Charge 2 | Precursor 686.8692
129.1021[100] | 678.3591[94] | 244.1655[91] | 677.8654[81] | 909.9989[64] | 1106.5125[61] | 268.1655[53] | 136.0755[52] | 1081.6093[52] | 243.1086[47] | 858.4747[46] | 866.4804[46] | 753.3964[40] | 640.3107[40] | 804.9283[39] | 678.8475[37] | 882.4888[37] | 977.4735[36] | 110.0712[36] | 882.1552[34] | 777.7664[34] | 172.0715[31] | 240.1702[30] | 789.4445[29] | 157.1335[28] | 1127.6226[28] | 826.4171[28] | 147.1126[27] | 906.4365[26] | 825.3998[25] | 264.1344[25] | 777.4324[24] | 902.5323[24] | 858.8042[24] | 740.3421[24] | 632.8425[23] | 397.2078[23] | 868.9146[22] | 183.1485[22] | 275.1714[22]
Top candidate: QYSKLLAMYGAK (prob. 99%)
Molecular formula: C63H101N15O17S | Theoretical neutral mass: 1371.7221 Da | Precursor error: +1.3 ppm | Backbone bonds with an ion: 6 of 11 | Protein: ATP-dependent Clp protease ATP-binding subunit ClpX (clpX, B2UQZ1) | Residues: 377-388 | Measured neutral mass: 1371.724 Da | Order not shown by the fragments: Q1-Y2, S3-K4, A7-Y9, G10-A11
Peak identities: 147.1126 -> y1, 275.1714 -> y3, 640.3107 -> y6, 753.3964 -> y7, 866.4804 -> y8, 1081.6093 -> y10, 129.1021 -> y1-H2O, 264.1344 -> a2, 677.8654 -> precursor-H2O^2+, 678.3591 -> precursor-NH3^2+, 136.0755 -> Imm-Y

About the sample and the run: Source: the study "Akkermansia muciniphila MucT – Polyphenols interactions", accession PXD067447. organism=Akkermansia muciniphila ATCC BAA-835. Sample conditions: strain: MucT (ATCC BAA-835); material: cells; medium: basal medium; treatment: vehicle control; time: 12 h. Digested with trypsin. Tandem mass spectra were obtained on Orbitrap Exploris 480 by means of HCD fragmentation.